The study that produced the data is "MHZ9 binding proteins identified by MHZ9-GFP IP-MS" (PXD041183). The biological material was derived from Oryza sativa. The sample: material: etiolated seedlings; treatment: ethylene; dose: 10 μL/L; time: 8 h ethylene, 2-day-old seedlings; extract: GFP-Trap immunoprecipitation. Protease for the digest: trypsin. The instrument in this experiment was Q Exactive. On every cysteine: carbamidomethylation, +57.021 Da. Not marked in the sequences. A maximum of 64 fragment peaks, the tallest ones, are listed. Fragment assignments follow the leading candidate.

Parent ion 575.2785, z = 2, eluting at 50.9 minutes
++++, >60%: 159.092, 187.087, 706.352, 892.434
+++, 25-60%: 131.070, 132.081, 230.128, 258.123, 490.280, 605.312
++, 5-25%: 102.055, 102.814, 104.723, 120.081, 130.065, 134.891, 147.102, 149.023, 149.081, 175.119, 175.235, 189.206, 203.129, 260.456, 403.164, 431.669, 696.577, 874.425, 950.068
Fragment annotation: 159.092 (W immonium) | 175.119 (y1) | 230.128 (a2) | 258.123 (b2) | 490.280 (y4) | 605.312 (y5) | 706.352 (y6) | 874.425 (y7-18) | 892.434 (y7)
Possible sequences:
- AWWTDLMAR | 99%
Mass error: -1.1 ppm
Cleavages seen: 5 of 8
Source protein: Probable glutathione S-transferase GSTF2 (GSTF2, O82451)
Position in protein: 193-201
Taxon: Oryza sativa
Observed mass: 1148.542 Da